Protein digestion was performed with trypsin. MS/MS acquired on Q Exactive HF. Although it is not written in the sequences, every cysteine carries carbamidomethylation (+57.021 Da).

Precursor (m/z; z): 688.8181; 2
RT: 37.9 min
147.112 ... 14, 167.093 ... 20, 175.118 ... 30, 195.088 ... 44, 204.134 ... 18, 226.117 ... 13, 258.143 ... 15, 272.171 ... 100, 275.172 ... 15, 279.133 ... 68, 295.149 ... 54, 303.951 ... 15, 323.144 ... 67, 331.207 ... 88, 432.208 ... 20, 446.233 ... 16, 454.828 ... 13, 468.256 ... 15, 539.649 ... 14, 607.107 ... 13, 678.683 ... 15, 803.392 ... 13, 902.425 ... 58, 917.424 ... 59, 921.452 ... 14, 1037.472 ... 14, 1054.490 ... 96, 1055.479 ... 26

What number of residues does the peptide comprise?
Residues: 13.

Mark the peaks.
  175.118 y1 +R
  331.207 y3 +VG
  446.233 y4 +D
  803.392 y7 +DLE
  917.424 y8 +N
  1054.490 y9 +H
  323.144 b4
  295.149 a4
  167.093 GH-CO internal
  195.088 GH internal

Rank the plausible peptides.
1. AGGHHNDLEDVGR	0.99